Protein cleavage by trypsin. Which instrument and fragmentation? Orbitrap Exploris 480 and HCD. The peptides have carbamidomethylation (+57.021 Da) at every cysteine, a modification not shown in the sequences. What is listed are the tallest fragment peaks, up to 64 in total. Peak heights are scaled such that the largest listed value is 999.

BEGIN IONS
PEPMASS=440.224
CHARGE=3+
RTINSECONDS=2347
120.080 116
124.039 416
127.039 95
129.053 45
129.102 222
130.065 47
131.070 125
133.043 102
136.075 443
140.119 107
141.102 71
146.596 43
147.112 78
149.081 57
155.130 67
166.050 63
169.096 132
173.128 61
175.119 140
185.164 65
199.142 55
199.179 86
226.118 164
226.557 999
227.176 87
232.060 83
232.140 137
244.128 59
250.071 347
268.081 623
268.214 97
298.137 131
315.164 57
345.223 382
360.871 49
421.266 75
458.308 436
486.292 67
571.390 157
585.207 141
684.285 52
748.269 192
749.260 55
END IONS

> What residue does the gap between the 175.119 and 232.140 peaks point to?
The separation is 57.021, consistent with glycine (G) at residue mass 57.021.

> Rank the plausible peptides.
HQM[Oxidation]DGYLLLGR
Certainty: 99%

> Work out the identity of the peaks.
* 175.119 = y1
* 232.140 = y2
* 345.223 = y3
* 458.308 = y4
* 571.390 = y5
* 585.207 = b5
* 748.269 = b6
* 136.075 = immonium Y

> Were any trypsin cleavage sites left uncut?
Missed cleavages: none.

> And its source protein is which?
Serine/arginine-rich SC35-like splicing factor SCL30A (SCL30A, Q9LHP2), residues 96 to 106 (not unique: other genes encoding it, 1).

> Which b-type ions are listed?
b5 and b6.